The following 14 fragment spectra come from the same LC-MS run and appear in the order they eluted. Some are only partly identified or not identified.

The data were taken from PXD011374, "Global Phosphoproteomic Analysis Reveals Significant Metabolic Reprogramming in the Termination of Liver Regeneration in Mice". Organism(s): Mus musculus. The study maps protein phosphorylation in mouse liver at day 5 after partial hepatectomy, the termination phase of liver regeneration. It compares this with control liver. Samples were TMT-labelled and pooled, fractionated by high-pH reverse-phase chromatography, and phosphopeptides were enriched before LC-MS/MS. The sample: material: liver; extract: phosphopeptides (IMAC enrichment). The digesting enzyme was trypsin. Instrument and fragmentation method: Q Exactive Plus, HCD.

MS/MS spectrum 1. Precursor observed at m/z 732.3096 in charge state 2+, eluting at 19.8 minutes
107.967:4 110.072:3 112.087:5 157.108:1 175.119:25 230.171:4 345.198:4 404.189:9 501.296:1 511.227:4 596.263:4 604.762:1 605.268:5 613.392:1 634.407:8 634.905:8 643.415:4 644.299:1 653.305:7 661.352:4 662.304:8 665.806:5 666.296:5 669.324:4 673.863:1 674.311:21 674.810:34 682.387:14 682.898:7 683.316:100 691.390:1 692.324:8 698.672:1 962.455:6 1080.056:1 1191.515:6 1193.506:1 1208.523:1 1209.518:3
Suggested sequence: (+229.16)-DRYNS(+79.97)DNDR
Conf.: 0.99
Backbone bonds with an ion: 4 of 8; Protein: RNA-binding protein 15 (Rbm15, Q0VBL3); Protein positions: 682-690; Taxon: Mus musculus
What each peak is: y1 (175.119); y3 (404.189); b1 (345.198); b2 (501.296); y1-18 (157.108); y8-98(2+) (511.227); b6-98 (962.455); b8-98 (1191.515); b8-98(2+) (596.263); p-98(2+) (683.316); immonium R-17 (112.087); tag ion (230.171)

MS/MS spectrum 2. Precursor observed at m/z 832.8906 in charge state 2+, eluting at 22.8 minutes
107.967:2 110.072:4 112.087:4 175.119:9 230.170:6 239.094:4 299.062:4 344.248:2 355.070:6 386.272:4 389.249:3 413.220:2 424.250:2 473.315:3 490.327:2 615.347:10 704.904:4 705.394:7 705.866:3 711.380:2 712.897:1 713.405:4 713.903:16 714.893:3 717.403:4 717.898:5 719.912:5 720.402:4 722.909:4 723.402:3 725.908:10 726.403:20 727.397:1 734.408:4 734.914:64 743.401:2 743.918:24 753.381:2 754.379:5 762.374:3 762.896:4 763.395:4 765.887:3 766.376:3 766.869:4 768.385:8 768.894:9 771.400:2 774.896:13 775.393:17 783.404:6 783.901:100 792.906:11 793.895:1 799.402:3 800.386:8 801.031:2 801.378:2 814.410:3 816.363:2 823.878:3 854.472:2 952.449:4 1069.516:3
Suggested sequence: (+229.16)-RSS(+79.97)RSS(+79.97)PELTR
Conf.: 0.40
Close rivals: (+229.16)-RS(+79.97)SRSS(+79.97)PELTR, 0.35; (+229.16)-RSS(+79.97)RS(+79.97)SPELTR, 0.10; (+229.16)-RS(+79.97)SRS(+79.97)SPELTR, 0.10
Protein: Serine/arginine repetitive matrix protein 2 (Srrm2, Q8BTI8); Protein positions: 1645-1655; Taxon: Mus musculus
What each peak is (best match): y1 (175.119); y3 (389.249); y5 (615.347); b1 (386.272); y7-98 (771.400); b6-98 (952.449); p-98(2+) (783.901); p-18(2+) (823.878); immonium R-17 (112.087); tag ion (230.170)

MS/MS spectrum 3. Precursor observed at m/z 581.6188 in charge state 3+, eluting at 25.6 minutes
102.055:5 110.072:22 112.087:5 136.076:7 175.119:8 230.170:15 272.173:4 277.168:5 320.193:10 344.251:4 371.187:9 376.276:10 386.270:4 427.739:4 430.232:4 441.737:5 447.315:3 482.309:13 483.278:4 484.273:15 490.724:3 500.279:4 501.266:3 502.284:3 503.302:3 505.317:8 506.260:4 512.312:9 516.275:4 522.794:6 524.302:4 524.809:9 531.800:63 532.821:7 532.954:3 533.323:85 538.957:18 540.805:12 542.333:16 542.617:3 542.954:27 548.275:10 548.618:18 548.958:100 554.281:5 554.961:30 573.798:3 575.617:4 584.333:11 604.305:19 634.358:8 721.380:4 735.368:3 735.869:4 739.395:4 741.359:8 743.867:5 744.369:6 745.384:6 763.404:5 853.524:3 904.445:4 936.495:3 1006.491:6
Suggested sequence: (+229.16)-RPSS(+79.97)GGEEEEK(+229.16)
Conf.: 0.70
Close rivals: (+229.16)-RPS(+79.97)SGGEEEEK(+229.16), 0.30
Protein: Cell cycle and apoptosis regulator protein 2 (Ccar2, Q8VDP4); Protein positions: 623-633; Taxon: Mus musculus
What each peak is (best match): y1 (376.276); y2 (505.317); y3 (634.358); y4 (763.404); y7 (1006.491); b1 (386.270); b7(2+) (490.724); y4-18 (745.384); b3-17(2+) (277.168); b4-98(2+) (320.193); b7-98(2+) (441.737); b8-98(2+) (506.260); p-98(3+) (548.958); p-18(3+) (575.617); immonium E (102.055); immonium R-17 (112.087); tag ion (230.170)

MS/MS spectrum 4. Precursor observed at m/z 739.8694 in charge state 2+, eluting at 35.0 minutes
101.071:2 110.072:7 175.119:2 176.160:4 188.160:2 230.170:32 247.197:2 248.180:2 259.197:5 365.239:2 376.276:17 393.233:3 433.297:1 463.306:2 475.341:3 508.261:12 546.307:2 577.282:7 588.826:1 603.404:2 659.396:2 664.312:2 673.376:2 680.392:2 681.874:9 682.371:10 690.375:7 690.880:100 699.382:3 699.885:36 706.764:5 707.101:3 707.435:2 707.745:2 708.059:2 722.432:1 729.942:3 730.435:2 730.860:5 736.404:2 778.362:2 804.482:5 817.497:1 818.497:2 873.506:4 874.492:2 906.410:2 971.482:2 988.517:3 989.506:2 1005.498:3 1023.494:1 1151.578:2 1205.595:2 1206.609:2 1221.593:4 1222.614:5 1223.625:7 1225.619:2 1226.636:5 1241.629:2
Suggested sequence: (+229.16)-YDS(+79.97)SNQVK(+229.16)
Conf.: 0.98
Backbone bonds with an ion: 6 of 7; Protein: Methyl-CpG-binding domain protein 3 (Mbd3, Q9Z2D8); Protein positions: 83-90; Taxon: Mus musculus
What each peak is: y1 (376.276); y2 (475.341); y3 (603.404); y5 (804.482); y6 (971.482); b1 (393.233); b2 (508.261); y6-98 (873.506); y7-98 (988.517); b3-98 (577.282); b4-98 (664.312); b5-98 (778.362); b6-98 (906.410); b7-98 (1005.498); a1 (365.239); p-98(2+) (690.880); p-18(2+) (730.860); immonium Q (101.071); tag ion (230.170)

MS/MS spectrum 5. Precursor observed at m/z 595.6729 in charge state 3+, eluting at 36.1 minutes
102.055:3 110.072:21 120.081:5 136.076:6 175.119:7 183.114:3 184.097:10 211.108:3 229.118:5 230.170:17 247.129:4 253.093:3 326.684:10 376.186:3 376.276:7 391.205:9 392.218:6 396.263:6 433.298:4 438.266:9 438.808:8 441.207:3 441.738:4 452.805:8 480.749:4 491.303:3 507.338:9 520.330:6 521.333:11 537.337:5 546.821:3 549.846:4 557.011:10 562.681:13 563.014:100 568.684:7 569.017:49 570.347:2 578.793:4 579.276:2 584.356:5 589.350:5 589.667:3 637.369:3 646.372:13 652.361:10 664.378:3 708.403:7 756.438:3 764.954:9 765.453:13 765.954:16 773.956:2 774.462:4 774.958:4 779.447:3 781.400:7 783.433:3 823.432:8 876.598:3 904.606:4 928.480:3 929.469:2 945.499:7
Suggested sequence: (+229.16)-K(+229.16)FGLHGS(+79.97)SGK(+229.16)
Conf.: 0.99
Backbone bonds with an ion: 7 of 9; Protein: Exocyst complex component 1 (Exoc1, Q5PPR2); Protein positions: 442-451; Taxon: Mus musculus
What each peak is: y1 (376.276); y2 (433.298); y3 (520.330); y6(2+) (441.207); b3(2+) (396.263); b4 (904.606); b4(2+) (452.805); b5(2+) (521.333); b6(2+) (549.846); y4-98 (589.350); y5-98 (646.372); y6-98 (783.433); y6-98(2+) (392.218); b7-98(2+) (584.356); p-98(3+) (563.014); p-18(3+) (589.667); immonium H (110.072); immonium F (120.081); tag ion (230.170)

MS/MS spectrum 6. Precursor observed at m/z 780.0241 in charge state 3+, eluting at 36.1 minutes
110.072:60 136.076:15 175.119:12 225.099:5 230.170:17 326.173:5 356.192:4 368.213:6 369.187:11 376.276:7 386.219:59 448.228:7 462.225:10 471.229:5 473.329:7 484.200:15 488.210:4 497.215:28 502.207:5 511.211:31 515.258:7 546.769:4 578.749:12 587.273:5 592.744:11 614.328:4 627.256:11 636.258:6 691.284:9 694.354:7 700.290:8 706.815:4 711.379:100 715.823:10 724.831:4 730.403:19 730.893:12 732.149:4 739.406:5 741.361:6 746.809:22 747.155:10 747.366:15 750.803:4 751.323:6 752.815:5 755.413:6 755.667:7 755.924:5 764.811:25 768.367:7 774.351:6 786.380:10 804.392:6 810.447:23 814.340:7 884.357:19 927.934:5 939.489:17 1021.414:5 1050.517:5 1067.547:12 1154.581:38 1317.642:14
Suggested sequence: (+229.16)-SS(+79.97)PSTDHYSQEVPVEPNR
Conf.: 0.75
Close rivals: (+229.16)-S(+79.97)SPSTDHYSQEVPVEPNR, 0.20
Protein: Protein Shroom2 (Shroom2, A2ALU4); Protein positions: 959-976; Taxon: Mus musculus
What each peak is (best match): y1 (175.119); y3 (386.219); y4 (515.258); y5 (614.328); y6 (711.379); y6(2+) (356.192); y7 (810.447); y8 (939.489); y9 (1067.547); y10 (1154.581); y11 (1317.642); y16(2+) (927.934); b2 (484.200); b6 (884.357); b7 (1021.414); b7(2+) (511.211); b8(2+) (592.744); b9(2+) (636.258); b10(2+) (700.290); b11(2+) (764.811); b12(2+) (814.340); y3-17 (369.187); y6-17 (694.354); y9-17 (1050.517); b5-18 (751.323); b6-98 (786.380); b7-98(2+) (462.225); b7-18(2+) (502.207); b9-98(2+) (587.273); b9-18(2+) (627.256); b10-18(2+) (691.284); b11-98(2+) (715.823); p-98(3+) (747.366); p-17(3+) (774.351); internal EVP (326.173); immonium H (110.072); immonium Y (136.076); tag ion (230.170)

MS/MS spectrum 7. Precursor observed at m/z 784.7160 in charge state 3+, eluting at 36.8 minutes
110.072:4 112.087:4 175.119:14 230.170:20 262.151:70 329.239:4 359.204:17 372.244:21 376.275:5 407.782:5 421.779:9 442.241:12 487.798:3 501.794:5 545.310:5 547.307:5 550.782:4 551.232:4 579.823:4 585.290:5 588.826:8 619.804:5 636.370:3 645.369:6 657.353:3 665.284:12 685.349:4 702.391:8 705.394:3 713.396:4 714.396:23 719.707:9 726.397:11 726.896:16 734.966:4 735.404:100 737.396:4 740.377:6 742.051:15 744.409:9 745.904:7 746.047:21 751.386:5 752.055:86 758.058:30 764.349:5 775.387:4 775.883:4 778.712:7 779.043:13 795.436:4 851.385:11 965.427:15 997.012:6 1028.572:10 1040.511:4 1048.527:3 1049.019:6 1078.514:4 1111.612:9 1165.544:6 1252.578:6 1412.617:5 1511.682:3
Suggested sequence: (+229.16)-K(+229.16)SS(+79.97)VC(+57.02)SSLNSVNSSDSR
Conf.: 0.70
Close rivals: (+229.16)-K(+229.16)S(+79.97)SVC(+57.02)SSLNSVNSSDSR, 0.30
Protein: Protein MTSS 1 (Mtss1, Q8R1S4); Protein positions: 274-290; Taxon: Mus musculus
What each peak is (best match): y1 (175.119); y2 (262.151); y6 (665.284); y7 (764.349); y8 (851.385); y9 (965.427); y10 (1078.514); y11 (1165.544); y12 (1252.578); y13 (1412.617); y14 (1511.682); b5(2+) (550.782); b3-98(2+) (372.244); b4-98(2+) (421.779); b5-98(2+) (501.794); b6-98(2+) (545.310); b6-18(2+) (585.290); b7-98(2+) (588.826); b8-98(2+) (645.369); b8-18(2+) (685.349); b9-98(2+) (702.391); b10-98(2+) (745.904); b11-98(2+) (795.436); b15-98(2+) (997.012); p-98(3+) (752.055); p-18(3+) (778.712); p-17(3+) (779.043); immonium R-17 (112.087); tag ion (230.170)

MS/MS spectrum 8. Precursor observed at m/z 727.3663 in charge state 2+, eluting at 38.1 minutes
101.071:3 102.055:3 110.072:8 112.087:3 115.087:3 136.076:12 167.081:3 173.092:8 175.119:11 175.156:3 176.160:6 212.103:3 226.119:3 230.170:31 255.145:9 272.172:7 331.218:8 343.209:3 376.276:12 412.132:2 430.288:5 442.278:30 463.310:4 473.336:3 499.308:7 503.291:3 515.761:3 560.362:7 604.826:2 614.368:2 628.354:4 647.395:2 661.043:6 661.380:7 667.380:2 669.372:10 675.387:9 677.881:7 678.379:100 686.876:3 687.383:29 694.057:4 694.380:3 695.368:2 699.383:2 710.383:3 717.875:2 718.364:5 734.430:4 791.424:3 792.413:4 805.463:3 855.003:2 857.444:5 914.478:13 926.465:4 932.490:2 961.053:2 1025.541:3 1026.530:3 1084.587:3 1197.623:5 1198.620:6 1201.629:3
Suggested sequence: (+229.16)-TVS(+79.97)ASAADVAPR
Conf.: 0.98
Backbone bonds with an ion: 8 of 11; Protein: Tyrosine-protein phosphatase non-receptor type 21 (Ptpn21, Q62136); Protein positions: 656-667; Taxon: Mus musculus
What each peak is: y1 (175.119); y2 (272.172); y3 (343.209); y4 (442.278); y7 (699.383); y9 (857.444); b1 (331.218); b2 (430.288); y2-17 (255.145); y10-98 (926.465); y11-98 (1025.541); b3-98 (499.308); b8-98 (914.478); b10-98 (1084.587); p-98(2+) (678.379); p-18(2+) (718.364); immonium R-17 (112.087); tag ion (230.170)

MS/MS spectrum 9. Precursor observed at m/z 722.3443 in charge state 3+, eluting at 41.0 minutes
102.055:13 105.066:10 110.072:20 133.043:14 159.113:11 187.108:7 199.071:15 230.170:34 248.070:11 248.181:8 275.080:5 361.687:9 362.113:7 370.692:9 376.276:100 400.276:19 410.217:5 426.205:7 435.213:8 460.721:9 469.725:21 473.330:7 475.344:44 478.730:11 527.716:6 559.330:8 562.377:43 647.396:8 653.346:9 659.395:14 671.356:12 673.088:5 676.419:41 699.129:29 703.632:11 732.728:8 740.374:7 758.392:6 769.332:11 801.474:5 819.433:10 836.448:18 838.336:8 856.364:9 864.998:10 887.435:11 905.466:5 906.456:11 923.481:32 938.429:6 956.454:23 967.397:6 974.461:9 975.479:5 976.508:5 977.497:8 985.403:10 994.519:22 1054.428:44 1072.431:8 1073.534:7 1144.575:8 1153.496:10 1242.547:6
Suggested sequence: (+229.16)-GIS(+79.97)SDSESVASC(+57.02)NSVK(+229.16)
Conf.: 0.50
Close rivals: (+229.16)-GISS(+79.97)DSESVASC(+57.02)NSVK(+229.16), 0.50
Protein: Neuron navigator 2 (Nav2, V9GXT3); Protein positions: 1198-1213; Taxon: Mus musculus
What each peak is (best match): y1 (376.276); y2 (475.344); y3 (562.377); y4 (676.419); y5 (836.448); y6 (923.481); y7 (994.519); b2 (400.276); b5 (769.332); b6 (856.364); b7 (985.403); b8 (1072.431); b10 (1242.547); y4-17 (659.395); y5-17(2+) (410.217); y6-18 (905.466); y6-17 (906.456); y7-18 (976.508); y7-17 (977.497); b5-98 (671.356); b6-98 (758.392); b7-98 (887.435); b7-18 (967.397); b8-98 (974.461); b8-18 (1054.428); b9-98 (1073.534); b9-18 (1153.496); b10-98 (1144.575); internal SV-28 (159.113); internal SV (187.108); internal SC(+57.02) (248.070); internal C(+57.02)N (275.080); internal SC(+57.02)N (362.113); immonium E (102.055); immonium C(cam) (133.043); tag ion (230.170)

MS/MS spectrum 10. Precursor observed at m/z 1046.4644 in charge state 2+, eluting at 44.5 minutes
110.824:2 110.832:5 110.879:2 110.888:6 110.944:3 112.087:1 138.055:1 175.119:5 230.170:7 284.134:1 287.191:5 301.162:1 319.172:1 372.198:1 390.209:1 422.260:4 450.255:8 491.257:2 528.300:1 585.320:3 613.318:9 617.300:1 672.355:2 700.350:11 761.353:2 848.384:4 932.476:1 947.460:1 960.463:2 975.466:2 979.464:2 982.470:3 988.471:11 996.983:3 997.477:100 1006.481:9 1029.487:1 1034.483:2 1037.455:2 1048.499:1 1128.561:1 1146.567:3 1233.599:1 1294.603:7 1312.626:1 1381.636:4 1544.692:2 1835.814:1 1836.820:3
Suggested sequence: (+229.16)-GYYSPYSVSGS(+79.97)GSTAGSR
Conf.: 0.50
Close rivals: (+229.16)-GYYSPYSVSGSGS(+79.97)TAGSR, 0.45
Protein: Plectin (Plec, Q9QXS1); Protein positions: 4617-4634; Taxon: Mus musculus
What each peak is (best match): y1 (175.119); y3 (319.172); y4 (390.209); y5 (491.257); b1 (287.191); b2 (450.255); b3 (613.318); b4 (700.350); b6 (960.463); b8 (1146.567); b9 (1233.599); y3-18 (301.162); y4-18 (372.198); y7-18 (617.300); y9-98 (761.353); y10-98 (848.384); y11-98 (947.460); y12-98 (1034.483); y14-98 (1294.603); y15-98 (1381.636); y16-98 (1544.692); b7-18 (1029.487); b8-18 (1128.561); a2 (422.260); a3 (585.320); a4 (672.355); a6 (932.476); p-98(2+) (997.477); p-18(2+) (1037.455); immonium R-17 (112.087); tag ion (230.170)

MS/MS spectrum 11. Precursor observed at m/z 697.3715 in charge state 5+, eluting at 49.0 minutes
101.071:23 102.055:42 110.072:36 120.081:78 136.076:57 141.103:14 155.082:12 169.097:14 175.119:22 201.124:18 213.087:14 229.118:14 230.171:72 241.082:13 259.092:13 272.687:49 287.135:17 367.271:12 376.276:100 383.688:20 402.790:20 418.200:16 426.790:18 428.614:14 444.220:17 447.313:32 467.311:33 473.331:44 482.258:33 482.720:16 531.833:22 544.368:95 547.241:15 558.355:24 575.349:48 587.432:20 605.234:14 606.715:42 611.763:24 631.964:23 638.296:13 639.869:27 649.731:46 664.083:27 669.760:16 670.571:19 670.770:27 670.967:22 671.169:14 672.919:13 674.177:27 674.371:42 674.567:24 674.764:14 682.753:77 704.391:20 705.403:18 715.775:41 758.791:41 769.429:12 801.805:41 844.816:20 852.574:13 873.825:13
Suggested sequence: (+229.16)-DHS(+79.97)SQSEEEVVEGEK(+229.16)EVEALK(+229.16)K(+229.16)
Conf.: 0.50
Close rivals: (+229.16)-DHSS(+79.97)QSEEEVVEGEK(+229.16)EVEALK(+229.16)K(+229.16), 0.40
Protein: BCL2/adenovirus E1B 19 kDa protein-interacting protein 3-like (Bnip3l, Q9Z2F7); Protein positions: 114-135; Taxon: Mus musculus
What each peak is (best match): y1 (376.276); y2(2+) (367.271); y10(3+) (606.715); y11(3+) (649.731); y12(3+) (682.753); y13(3+) (715.775); y14(3+) (758.791); y15(3+) (801.805); y16(3+) (844.816); y17(3+) (873.825); b2 (482.258); b8(2+) (605.234); b9(2+) (669.760); b5-98(2+) (383.688); immonium Q (101.071); immonium E (102.055); immonium H (110.072); tag ion (230.171)

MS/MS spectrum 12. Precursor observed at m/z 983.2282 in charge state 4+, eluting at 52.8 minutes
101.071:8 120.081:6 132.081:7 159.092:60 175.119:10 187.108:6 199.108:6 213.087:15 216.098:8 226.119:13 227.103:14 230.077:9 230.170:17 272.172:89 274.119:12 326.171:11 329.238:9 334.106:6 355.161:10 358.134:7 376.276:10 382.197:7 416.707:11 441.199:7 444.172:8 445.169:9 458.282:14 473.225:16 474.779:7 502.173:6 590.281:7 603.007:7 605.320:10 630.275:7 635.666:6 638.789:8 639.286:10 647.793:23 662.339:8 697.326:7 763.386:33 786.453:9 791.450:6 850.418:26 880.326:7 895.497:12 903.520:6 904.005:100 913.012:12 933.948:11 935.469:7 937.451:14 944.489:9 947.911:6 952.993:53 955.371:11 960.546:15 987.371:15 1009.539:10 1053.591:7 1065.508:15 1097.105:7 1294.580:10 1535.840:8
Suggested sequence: (+229.16)-VEM(+15.99)GTSSQNDVDMSWIPQETLNQINK(+229.16)AS(+79.97)PR
Conf.: 0.95
Backbone bonds with an ion: 13 of 29; Protein: Translocon-associated protein subunit alpha (Ssr1, Q9CY50); Protein positions: 241-270; Taxon: Mus musculus
What each peak is: y1 (175.119); y2 (272.172); y14(2+) (952.993); y14(3+) (635.666); y15(2+) (1009.539); b1 (329.238); b2 (458.282); b3 (605.320); b4 (662.339); b5 (763.386); b6 (850.418); b7 (937.451); b8 (1065.508); b10 (1294.580); y12-98(2+) (791.450); y14-98(2+) (904.005); y14-17(2+) (944.489); y15-98(2+) (960.546); y16-98(2+) (1053.591); y17-98(2+) (1097.105); internal SQ (216.098); internal PQ (226.119); internal ND (230.077); internal SW (274.119); internal EM(+15.99)G (334.106); internal PQE (355.161); internal QND (358.134); internal NDVD (444.172); internal SQND (445.169); immonium Q (101.071); immonium W (159.092); tag ion (230.170)

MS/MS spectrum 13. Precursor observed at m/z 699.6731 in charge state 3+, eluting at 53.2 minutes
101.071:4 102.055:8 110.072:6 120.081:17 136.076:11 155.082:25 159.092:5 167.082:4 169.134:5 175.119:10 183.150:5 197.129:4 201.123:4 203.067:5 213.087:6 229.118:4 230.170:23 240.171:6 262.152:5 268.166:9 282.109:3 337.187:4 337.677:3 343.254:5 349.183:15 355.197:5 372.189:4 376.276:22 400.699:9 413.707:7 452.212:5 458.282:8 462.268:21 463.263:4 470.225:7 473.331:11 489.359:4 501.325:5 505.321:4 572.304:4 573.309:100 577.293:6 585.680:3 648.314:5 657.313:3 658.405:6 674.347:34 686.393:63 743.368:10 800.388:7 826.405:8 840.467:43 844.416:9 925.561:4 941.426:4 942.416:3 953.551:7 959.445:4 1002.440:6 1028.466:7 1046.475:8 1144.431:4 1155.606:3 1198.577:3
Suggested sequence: (+229.16)-IDDIPGLSDTS(+79.97)PDLSSR
Conf.: 0.98
Backbone bonds with an ion: 13 of 16
What each peak is: y1 (175.119); y2 (262.152); y3 (349.183); y4 (462.268); y5 (577.293); y6 (674.347); y6(2+) (337.677); b1 (343.254); b2 (458.282); b3 (573.309); b4 (686.393); b6 (840.467); b7 (953.551); b9 (1155.606); y7-98 (743.368); y7-98(2+) (372.189); y8-98 (844.416); y9-98 (959.445); y10-98 (1046.475); a7 (925.561); internal PG (155.082); internal LS (201.123); internal SD (203.067); internal PD (213.087); internal DI (229.118); internal IPG (268.166); internal PGLS (355.197); internal PGLSD (470.225); tag ion (230.170)

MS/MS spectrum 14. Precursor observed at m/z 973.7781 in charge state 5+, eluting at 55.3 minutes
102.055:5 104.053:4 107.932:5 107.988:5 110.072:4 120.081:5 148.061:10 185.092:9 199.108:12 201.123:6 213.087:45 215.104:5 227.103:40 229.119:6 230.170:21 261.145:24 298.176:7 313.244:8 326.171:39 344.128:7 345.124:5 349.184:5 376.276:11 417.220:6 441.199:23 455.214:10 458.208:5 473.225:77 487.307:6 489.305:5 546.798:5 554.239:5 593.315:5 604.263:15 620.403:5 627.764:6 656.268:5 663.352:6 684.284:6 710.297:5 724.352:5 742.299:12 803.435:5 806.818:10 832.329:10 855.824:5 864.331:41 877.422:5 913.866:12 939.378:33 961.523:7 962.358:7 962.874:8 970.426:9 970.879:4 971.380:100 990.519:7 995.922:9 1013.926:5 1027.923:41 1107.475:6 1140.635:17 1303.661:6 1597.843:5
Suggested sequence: (+229.16)-FSEMMDHM(+15.99)GGDEDVDLPEVDGADDDS(+79.97)QDS(+79.97)DDEK(+229.16)MPDLE
Conf.: 0.90
Backbone bonds with an ion: 17 of 37; Protein: Prostaglandin E synthase 3 (Ptges3, Q9R0Q7); Protein positions: 123-160; Taxon: Mus musculus
What each peak is: y1 (148.061); y2 (261.145); y4 (473.225); y5 (604.263); y6 (961.523); b3 (593.315); b4 (724.352); b6 (970.426); b7 (1107.475); b7(2+) (554.239); b8(2+) (627.764); b9(2+) (656.268); b11(2+) (742.299); b12(2+) (806.818); b13(2+) (864.331); b14(2+) (913.866); b15(2+) (971.380); b16(2+) (1027.923); y4-18 (455.214); internal PD-28 (185.092); internal PE-28 (199.108); internal DL-28 (201.123); internal PD (213.087); internal DV (215.104); internal PE (227.103); internal DL (229.119); internal DLP (326.171); internal MPD (344.128); internal PEVD (441.199); internal EK(+229.16) (487.307); internal K(+229.16)M (489.305); immonium E (102.055); immonium M (104.053); immonium H (110.072); immonium F (120.081); tag ion (230.170)